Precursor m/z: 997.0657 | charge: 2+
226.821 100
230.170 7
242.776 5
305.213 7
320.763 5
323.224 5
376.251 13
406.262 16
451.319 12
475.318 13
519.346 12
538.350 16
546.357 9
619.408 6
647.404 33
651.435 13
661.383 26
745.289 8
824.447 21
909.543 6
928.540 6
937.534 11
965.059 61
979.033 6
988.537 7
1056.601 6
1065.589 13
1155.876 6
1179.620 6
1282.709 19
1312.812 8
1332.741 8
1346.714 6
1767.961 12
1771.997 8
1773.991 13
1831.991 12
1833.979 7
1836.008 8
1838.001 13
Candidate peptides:
- [TMTpro]-AVADYIQNYLSK[TMTpro] - 99%
Modifications: a TMTpro tag on the N-terminus and a TMTpro tag on K12
Monoisotopic mass: 1992.1177 Da
Mass error: -0.4 ppm
Share of listed intensity explained: 32%
Bonds covered: 11 of 11
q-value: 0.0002
Taxon: Bdellovibrio bacteriovorus
Neutral mass: 1992.117 Da
Peak identities: cleaved tag at 305.213; b1 at 376.251; y1 at 451.319; b2 at 475.318; y2 at 538.350; b3 at 546.357; y3 at 651.435; b4 at 661.383; b5 at 824.447; y5 at 928.540; b6 at 937.534; y6 at 1056.601; b7 at 1065.589; b8 at 1179.620; y8 at 1332.741

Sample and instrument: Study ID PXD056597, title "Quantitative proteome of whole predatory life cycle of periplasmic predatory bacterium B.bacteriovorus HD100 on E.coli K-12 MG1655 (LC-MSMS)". Organism of origin: Bdellovibrio bacteriovorus HD100. The sample: strain: HD100 and K-12 MG1655; material: cell pellet; genotype: wild type; medium: Ca/HEPES buffer. For digestion, trypsin was used. Instrument of acquisition: Orbitrap Fusion Lumos.